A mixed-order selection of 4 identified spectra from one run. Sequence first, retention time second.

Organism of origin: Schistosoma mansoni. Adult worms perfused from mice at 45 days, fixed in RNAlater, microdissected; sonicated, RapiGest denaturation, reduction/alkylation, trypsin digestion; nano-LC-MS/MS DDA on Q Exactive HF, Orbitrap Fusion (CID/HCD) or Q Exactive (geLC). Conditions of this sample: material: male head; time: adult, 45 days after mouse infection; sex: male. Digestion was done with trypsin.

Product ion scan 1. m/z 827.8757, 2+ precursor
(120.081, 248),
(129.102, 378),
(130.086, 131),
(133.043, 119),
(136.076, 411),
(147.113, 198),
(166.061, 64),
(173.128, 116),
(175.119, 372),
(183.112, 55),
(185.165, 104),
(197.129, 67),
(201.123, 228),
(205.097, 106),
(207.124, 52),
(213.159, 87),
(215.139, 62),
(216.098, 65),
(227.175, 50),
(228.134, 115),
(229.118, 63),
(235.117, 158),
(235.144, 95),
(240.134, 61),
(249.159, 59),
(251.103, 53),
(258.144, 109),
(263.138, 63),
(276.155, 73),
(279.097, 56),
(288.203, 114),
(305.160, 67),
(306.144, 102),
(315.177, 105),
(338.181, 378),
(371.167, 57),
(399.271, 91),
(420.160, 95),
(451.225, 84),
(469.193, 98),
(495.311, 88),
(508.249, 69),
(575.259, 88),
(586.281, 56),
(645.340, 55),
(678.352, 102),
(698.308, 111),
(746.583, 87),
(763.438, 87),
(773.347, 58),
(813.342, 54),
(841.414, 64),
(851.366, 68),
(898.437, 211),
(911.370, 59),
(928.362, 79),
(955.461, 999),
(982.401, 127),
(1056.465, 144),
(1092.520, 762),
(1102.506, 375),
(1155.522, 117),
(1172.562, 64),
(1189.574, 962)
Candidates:
  FGTC[+57.0215]PHGGYGLGFER - 99%
Fragment assignments:
955.461 y9
1189.574 y11
1092.520 y10
136.076 Y immonium
175.119 y1
120.081 F immonium
898.437 y8
235.117 int PH
133.043 C(cam) immonium
228.134 int GLG
205.097 b2
306.144 b3
678.352 y6
451.225 y3
508.249 y4
841.414 y7
586.281 y11-H2O 2+
207.124 int PH-CO
Elution time: 77.3 minutes

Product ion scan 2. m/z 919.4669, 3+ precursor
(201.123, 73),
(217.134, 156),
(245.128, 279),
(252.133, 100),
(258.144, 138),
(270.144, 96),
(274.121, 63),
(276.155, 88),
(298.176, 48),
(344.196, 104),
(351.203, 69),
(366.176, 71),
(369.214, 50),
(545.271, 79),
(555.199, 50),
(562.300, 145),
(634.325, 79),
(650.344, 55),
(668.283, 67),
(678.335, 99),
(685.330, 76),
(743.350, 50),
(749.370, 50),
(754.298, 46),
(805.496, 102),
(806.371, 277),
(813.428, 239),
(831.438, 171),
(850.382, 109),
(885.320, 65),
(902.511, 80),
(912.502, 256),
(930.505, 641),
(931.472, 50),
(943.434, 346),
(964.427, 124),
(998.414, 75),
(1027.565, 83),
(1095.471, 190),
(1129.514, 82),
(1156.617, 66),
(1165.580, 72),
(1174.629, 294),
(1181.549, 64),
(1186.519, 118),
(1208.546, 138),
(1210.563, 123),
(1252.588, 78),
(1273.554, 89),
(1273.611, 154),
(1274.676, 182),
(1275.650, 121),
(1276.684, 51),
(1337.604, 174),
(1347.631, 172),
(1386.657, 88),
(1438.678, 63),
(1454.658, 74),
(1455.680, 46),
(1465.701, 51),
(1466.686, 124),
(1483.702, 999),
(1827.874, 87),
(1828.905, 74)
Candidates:
  KVGYNPATVPFVPISGWHGDNMIEK - 99%
Fragment assignments:
1483.702 y13
930.505 b9
943.434 y8
1174.629 b11
245.128 int PF
806.371 y7
912.502 b9-H2O
813.428 b8-H2O
831.438 b8
217.134 int PF-CO
562.300 b5
258.144 y2-H2O
1466.686 y13-NH3
344.196 int VPF
252.133 y4-NH3 2+
678.335 int PISGWH
270.144 int PAT
1273.554 y11
276.155 y2
1386.657 y12
1027.565 b10
1129.514 y9
902.511 a9
545.271 b5-NH3
634.325 y5
201.123 int TV
366.176 y6-H2O 2+
1156.617 b11-H2O
1465.701 y13-H2O
369.214 int PATV
298.176 int TVP
Elution time: 135.9 minutes

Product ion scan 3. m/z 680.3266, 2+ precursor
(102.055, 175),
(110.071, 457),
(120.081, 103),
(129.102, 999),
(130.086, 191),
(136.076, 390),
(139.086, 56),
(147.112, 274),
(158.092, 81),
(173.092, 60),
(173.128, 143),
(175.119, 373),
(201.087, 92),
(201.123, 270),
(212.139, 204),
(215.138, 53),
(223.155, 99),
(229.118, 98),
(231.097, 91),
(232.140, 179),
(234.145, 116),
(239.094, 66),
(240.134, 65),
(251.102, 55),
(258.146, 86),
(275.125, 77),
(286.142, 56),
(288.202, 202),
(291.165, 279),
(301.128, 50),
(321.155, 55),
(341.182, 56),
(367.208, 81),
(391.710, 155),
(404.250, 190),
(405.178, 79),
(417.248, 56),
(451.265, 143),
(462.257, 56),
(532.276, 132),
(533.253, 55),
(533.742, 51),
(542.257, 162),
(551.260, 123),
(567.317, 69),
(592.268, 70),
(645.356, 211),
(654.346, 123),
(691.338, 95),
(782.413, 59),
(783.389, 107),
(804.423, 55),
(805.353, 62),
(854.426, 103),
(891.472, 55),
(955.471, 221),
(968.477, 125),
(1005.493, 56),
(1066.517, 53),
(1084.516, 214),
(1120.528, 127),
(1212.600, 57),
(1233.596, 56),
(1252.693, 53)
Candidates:
  M[+15.9949]KETAESYLGSK - 99%
Fragment assignments:
129.102 y1-H2O
136.076 Y immonium
291.165 y3
147.112 y1
955.471 y9
1084.516 y10
212.139 b2-CH4SO
130.086 y1-NH3
404.250 y4
102.055 E immonium
654.346 y6
234.145 y2
783.389 y7
854.426 y8
258.146 int LGS
405.178 b3
567.317 y5
240.134 int LGS-H2O
1212.600 y11
1005.493 b9-CH4SO
341.182 b3-CH4SO
1066.517 y10-H2O
Elution time: 33.6 minutes

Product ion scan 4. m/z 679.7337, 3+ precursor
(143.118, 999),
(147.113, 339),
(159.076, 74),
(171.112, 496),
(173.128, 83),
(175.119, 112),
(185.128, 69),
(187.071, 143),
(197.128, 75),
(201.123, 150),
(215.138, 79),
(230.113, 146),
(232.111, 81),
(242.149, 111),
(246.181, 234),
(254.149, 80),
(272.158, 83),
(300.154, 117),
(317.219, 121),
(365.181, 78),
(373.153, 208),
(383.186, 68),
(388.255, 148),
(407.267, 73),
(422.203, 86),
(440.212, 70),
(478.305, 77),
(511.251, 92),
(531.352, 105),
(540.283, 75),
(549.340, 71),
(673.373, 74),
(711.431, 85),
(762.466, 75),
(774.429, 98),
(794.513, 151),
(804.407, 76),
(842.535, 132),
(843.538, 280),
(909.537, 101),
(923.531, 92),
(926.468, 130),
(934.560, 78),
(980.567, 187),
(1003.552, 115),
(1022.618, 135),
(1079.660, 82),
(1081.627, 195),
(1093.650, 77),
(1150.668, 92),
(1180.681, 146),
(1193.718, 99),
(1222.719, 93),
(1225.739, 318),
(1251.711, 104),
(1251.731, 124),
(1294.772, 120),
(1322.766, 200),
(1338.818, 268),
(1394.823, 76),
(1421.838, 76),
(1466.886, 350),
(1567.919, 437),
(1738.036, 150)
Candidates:
  AVEGLTGALFQRPPLVAAVK - 99%
Fragment assignments:
143.118 a2
171.112 b2
1567.919 y15
1466.886 y14
147.113 y1
1225.739 y11
1338.818 y12
246.181 y2
794.513 y8
1738.036 y17
388.255 y4
230.113 int TGA
187.071 int EG
317.219 y3
300.154 b3
242.149 int GAL
272.158 a3
215.138 int LT
478.305 int PPLVA
197.128 int LT-H2O
159.076 int TG
407.267 int PPLV
549.340 int PPLVAA
185.128 int AL
Elution time: 141.0 minutes